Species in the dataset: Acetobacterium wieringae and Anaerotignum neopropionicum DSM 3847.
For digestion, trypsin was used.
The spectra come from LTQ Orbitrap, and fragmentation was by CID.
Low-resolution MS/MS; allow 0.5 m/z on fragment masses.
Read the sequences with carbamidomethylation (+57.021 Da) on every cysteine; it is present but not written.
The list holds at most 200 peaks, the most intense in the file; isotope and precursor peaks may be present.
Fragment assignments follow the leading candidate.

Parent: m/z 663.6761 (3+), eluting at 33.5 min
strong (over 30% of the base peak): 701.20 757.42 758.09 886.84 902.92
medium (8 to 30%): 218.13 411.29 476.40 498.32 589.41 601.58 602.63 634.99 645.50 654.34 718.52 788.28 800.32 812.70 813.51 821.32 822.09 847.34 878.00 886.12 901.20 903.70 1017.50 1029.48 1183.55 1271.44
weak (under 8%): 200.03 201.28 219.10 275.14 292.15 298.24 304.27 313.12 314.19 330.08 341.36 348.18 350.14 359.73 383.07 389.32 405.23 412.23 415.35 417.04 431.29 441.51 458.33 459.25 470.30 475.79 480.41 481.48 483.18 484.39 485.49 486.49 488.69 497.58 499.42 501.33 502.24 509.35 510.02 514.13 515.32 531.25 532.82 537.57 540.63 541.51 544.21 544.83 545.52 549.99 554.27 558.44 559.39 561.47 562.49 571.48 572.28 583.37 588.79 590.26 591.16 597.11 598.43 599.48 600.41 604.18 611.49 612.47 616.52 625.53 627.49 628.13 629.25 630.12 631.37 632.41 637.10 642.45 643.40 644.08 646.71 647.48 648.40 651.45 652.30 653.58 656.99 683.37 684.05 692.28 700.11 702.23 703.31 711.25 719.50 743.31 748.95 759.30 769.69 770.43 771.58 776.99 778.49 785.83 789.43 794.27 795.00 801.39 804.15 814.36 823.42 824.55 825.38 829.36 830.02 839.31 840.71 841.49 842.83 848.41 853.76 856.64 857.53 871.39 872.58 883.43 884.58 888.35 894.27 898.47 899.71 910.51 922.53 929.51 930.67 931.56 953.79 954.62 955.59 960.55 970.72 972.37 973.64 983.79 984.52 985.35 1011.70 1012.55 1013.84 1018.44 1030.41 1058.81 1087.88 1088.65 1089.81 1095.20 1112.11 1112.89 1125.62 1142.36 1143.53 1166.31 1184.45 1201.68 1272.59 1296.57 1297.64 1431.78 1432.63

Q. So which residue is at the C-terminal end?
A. That is lysine (K).

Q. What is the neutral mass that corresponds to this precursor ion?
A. Evaluating 3 × (m/z − 1.00728) gives 1988.006 Da.

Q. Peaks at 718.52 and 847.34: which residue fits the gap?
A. Gap: 128.82 | Match: glutamate (E) | Residue mass: 129.04

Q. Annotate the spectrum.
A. 218.13 [y2 +AK]; 718.52 [y6]; 847.34 [y7 +E]; 960.55 [y8 +I]; 1017.50 [y9 +G]; 509.35 [y9^2]; 544.83 [y10^2 +A]; 601.58 [y11^2 +L]; 701.20 [y13^2 +AQ]; 757.42 [y14^2 +I]; 821.32 [y15^2 +Q]; 902.92 [y16^2 +Y]; 602.63 [y16^3]; 634.99 [y17^3 +P]; 348.18 [b3 +SPY]; 589.41 [b5 +QI]; 788.28 [b7 +AQ]; 1029.48 [b10 +LAG]; 1431.78 [b13 +IEC]; 886.84 [b16^2 +PKD]; 590.26 [b5 M+1]; 719.50 [y6 M+1]; 789.43 [b7 M+1]; 848.41 [y7 M+1]; 1018.44 [y9 M+1]; 1030.41 [b10 M+1]; 1432.63 [b13 M+1]

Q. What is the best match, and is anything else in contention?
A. SPYQIAQLAGIECPKDAK (high)

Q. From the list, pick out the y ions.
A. y2, y6, y7, y8, y9, y10, y11, y13, y14, y15, y16 and y17.

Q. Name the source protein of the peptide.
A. Aldehyde-alcohol dehydrogenase (adhE, A0A136WFY6, Anaerotignum neopropionicum), residues 315 to 332.